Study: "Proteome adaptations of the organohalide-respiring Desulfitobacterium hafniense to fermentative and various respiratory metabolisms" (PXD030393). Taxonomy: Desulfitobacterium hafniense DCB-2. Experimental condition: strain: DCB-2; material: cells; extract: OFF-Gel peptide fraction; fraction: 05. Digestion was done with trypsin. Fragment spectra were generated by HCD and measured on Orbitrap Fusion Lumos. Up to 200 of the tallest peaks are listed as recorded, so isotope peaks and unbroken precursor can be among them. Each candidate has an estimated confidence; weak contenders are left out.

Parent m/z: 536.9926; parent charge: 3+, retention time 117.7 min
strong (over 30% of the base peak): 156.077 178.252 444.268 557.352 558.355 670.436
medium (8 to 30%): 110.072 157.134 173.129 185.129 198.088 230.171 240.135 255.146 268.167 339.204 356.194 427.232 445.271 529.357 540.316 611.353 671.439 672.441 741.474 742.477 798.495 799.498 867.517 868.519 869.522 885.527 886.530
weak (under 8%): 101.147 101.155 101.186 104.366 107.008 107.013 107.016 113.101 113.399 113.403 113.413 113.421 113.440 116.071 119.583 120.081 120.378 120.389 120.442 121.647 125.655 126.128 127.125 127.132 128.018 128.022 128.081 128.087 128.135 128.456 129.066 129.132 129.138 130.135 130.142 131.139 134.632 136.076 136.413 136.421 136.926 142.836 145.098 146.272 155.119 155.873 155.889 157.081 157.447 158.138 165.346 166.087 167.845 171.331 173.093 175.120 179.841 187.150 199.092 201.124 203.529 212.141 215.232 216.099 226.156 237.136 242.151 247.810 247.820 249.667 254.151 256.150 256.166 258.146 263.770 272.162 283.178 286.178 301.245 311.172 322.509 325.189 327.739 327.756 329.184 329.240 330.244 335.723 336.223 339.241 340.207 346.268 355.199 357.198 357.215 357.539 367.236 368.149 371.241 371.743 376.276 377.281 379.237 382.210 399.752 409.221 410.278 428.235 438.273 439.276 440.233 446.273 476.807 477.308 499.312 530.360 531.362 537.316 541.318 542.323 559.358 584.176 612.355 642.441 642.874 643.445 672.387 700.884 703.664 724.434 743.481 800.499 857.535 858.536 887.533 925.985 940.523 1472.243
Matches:
1. [+229.1629]-VDIIAGSLAIATVH: 99%
Mods: a TMT 6/10/11-plex tag on the N-terminus
Chemical formula: C70[13C]4H126N17[15N]O21
Explained intensity: 79%
Bonds covered: 13 of 13
Protein: DUF3842 family protein (Dhaf_3632, B8FQW2)
Protein's organism: Desulfitobacterium hafniense
Observed mass: 1607.956 Da
Specificity: one end was not made by the enzyme
Order taken from the database: none
Peak labels: 156.077 = y1 | 255.146 = y2 | 356.194 = y3 | 427.232 = y4 | 540.316 = y5 | 611.353 = y6 | 724.434 = y7 | 329.240 = b1 | 444.268 = b2 | 557.352 = b3 | 670.436 = b4 | 741.474 = b5 | 798.495 = b6 | 885.527 = b7 | 237.136 = y2-H2O | 409.221 = y4-H2O | 867.517 = b7-H2O | 301.245 = a1 | 529.357 = a3 | 642.441 = a4 | 857.535 = a7 | 129.066 = internal AG | 145.098 = internal AT-CO | 157.134 = internal IA-CO | 173.093 = internal AT | 173.129 = internal SL-CO | 185.129 = internal IA | 198.088 = internal AGS-H2O | 201.124 = internal SL | 216.099 = internal AGS | 240.135 = internal GSL-H2O | 242.151 = internal IAG | 254.151 = internal SLA-H2O | 256.166 = internal AIA | 258.146 = internal GSL | 268.167 = internal IAT-H2O | 272.162 = internal SLA | 286.178 = internal IAT | 329.184 = internal IAGS | 357.215 = internal AIAT | 110.072 = imm H | 230.171 = tag ion | 126.128 = tag reporter | 127.125 = tag reporter | 127.132 = tag reporter | 128.135 = tag reporter | 129.132 = tag reporter | 129.138 = tag reporter | 130.135 = tag reporter | 130.142 = tag reporter | 131.139 = tag reporter | 157.081 = y1 isotope | 158.138 = internal IA-CO isotope | 199.092 = internal AGS-H2O isotope | 256.150 = y2 isotope | 357.198 = y3 isotope | 428.235 = y4 isotope | 445.271 = b2 isotope | 446.273 = b2 2nd isotope | 530.360 = a3 isotope | 531.362 = a3 2nd isotope | 541.318 = y5 isotope | 542.323 = y5 2nd isotope | 558.355 = b3 isotope | 559.358 = b3 2nd isotope | 612.355 = y6 isotope | 671.439 = b4 isotope | 672.441 = b4 2nd isotope | 742.477 = b5 isotope | 743.481 = b5 2nd isotope | 799.498 = b6 isotope | 800.499 = b6 2nd isotope | 868.519 = b7-H2O isotope | 869.522 = b7-H2O 2nd isotope | 886.530 = b7 isotope | 887.533 = b7 2nd isotope